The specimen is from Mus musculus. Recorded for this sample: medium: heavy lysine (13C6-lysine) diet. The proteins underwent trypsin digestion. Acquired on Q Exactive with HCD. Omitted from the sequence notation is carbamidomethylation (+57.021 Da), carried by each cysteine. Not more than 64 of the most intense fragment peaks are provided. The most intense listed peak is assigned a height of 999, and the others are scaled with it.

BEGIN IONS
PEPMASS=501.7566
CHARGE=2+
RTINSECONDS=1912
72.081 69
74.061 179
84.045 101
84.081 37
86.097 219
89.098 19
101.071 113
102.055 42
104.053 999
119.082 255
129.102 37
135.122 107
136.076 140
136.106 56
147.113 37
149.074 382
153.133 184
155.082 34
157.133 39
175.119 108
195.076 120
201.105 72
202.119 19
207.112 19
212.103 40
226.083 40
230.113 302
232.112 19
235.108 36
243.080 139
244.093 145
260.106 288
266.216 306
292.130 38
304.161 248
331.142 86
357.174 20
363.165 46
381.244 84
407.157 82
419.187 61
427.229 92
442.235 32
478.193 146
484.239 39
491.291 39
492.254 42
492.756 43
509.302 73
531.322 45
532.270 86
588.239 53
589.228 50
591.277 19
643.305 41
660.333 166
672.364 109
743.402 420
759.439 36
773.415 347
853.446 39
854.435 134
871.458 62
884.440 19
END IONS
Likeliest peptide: MQAYQDIK[Label:13C(6)]
How sure: 99%
Could also be: nothing close
Mods: a heavy SILAC label on K8; Monoisotopic mass: 1001.4947 Da; Bond coverage: 7 of 7; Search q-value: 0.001; Protein match: Neuronal membrane glycoprotein M6-b (Gpm6b, P35803); Protein's organism: Mus musculus; Precursor neutral mass: 1001.499 Da; Order not fixed by the main ion series: none
Peaks accounted for: 84.045 = immonium Q-NH3, 86.097 = immonium L/I, 101.071 = immonium Q, 104.053 = immonium M, 135.122 = y1-H2O+, 136.076 = immonium Y, 136.106 = y1-NH3+, 153.133 = y1+, 207.112 = internal AY-CO, 232.112 = a2+, 235.108 = internal AY, 243.080 = b2-NH3+, 244.093 = internal QD, 260.106 = b2+, 266.216 = y2+, 292.130 = internal YQ, 331.142 = b3+, 357.174 = internal QDI, 363.165 = internal QAY, 381.244 = y3+, 407.157 = internal YQD, 427.229 = y7-H2O++, 478.193 = internal AYQD, 491.291 = y4-H2O+, 509.302 = y4+, 672.364 = y5+, 743.402 = y6+, 853.446 = y7-H2O+, 854.435 = y7-NH3+, 871.458 = y7+